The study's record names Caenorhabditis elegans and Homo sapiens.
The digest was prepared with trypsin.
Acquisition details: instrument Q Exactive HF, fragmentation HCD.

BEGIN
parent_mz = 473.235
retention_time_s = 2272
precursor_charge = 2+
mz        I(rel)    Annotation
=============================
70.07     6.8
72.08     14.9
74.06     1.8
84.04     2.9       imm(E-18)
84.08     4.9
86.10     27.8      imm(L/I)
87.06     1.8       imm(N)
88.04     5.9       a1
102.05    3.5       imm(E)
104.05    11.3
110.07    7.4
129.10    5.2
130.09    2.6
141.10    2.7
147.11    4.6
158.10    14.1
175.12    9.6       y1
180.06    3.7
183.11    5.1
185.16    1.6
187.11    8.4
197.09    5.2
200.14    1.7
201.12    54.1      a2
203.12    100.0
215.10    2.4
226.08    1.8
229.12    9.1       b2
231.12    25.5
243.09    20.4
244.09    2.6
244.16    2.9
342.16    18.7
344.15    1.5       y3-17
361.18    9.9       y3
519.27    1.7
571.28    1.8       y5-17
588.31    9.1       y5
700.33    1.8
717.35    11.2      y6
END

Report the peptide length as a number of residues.
8 residues.

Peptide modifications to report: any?
No modifications to list.

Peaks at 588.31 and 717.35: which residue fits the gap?
Measured gap 129.04 versus residue mass 129.04: a match to glutamate (E).

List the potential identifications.
1. DLENLGER	almost certain

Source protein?
Small ribosomal subunit protein bS6m (MRPS6, P82932, Homo sapiens), residues 38 to 45.

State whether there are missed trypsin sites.
Count: 0.